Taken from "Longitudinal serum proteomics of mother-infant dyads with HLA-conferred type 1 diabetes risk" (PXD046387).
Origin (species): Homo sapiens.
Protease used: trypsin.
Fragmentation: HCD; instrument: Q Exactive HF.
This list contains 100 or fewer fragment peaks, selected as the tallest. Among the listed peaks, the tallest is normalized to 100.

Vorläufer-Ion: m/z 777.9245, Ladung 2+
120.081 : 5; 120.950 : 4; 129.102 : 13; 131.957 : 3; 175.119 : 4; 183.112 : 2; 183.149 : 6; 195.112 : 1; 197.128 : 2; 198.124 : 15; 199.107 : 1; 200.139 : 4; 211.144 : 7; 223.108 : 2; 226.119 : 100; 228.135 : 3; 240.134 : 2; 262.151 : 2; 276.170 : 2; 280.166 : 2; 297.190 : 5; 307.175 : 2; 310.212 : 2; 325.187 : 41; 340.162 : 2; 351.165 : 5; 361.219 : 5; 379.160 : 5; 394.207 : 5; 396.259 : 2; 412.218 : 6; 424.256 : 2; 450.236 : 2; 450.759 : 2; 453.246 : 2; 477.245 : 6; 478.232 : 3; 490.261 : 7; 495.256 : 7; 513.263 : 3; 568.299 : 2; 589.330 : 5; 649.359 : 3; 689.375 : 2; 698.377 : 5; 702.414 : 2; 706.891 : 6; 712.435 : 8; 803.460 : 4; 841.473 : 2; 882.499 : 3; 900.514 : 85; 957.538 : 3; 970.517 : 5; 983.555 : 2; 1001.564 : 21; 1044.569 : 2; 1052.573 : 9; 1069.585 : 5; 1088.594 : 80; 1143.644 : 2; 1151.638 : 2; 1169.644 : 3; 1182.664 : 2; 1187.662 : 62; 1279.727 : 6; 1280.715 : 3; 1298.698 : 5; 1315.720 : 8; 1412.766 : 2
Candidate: (+43.01)-VPQVSTPTLVEVSR
Est. probability: 80%
Precursor neutral mass: 1553.834 Da
Assignments: y1 = 175.12, y2 = 262.15, y3 = 361.22, y4 = 490.26, y5 = 589.33, y6 = 702.41, y7 = 803.46, y8 = 900.51, y8++ = 450.76, y9 = 1001.56, y10 = 1088.59, y11 = 1187.66, y12 = 1315.72, y13 = 1412.77, y13++ = 706.89, b2 = 240.13, y8-H2O = 882.50, y9-H2O = 983.56, y11-H2O = 1169.64, y12-NH3 = 1298.70, y12-H2O++ = 649.36, y13-NH3++ = 698.38, b3-NH3 = 351.17, b4-NH3 = 450.24, internal PQ-CO = 198.12, internal TP = 199.11, internal QV-CO = 200.14, internal PQ = 226.12, internal QV = 228.14, internal PQV = 325.19, internal PQVS = 412.22, internal PQVST = 513.26